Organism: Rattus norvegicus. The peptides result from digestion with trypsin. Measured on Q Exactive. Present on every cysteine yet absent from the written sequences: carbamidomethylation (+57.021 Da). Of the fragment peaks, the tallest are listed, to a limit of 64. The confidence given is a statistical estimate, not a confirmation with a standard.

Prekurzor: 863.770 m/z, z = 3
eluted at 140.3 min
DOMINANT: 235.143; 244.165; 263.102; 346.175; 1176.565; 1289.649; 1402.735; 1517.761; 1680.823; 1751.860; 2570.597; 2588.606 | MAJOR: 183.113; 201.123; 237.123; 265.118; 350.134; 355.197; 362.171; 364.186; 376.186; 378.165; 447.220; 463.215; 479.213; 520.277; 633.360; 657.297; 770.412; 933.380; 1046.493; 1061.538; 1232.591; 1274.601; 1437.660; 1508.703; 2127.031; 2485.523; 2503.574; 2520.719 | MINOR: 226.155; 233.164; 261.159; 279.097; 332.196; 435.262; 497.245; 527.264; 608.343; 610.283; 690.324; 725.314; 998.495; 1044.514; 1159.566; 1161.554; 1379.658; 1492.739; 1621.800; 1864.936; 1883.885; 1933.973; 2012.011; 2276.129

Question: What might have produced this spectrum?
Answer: VTYVDFLAYDILDQYHIFEPK (prob. 99%)

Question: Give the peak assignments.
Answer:
ion	m/z
b2-H2O	183.113
b2	201.123
y2-H2O	226.155
internal-FL-CO	233.164
internal-TY-CO	237.123
y2	244.165
internal-FL	261.159
internal-DF	263.102
internal-TY	265.118
internal-YD	279.097
internal-FLA	332.196
b3-H2O	346.175
internal-AYD	350.134
y3-H2O	355.197
internal-VDF	362.171
b3	364.186
internal-DFL	376.186
internal-YVD	378.165
internal-DFLA	447.220
internal-LAYD	463.215
internal-TYVD	479.213
y4	520.277
internal-HIFE	527.264
y5	633.360
y6	770.412
y8-NH3	1044.514
y8	1061.538
y9	1176.565
y10	1289.649
y11	1402.735
y12	1517.761
y13	1680.823
y14	1751.860
y15	1864.936
y16	2012.011
y17	2127.031

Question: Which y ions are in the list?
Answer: y2, y4, y5, y6, y8, y9, y10, y11, y12, y13, y14, y15, y16 and y17.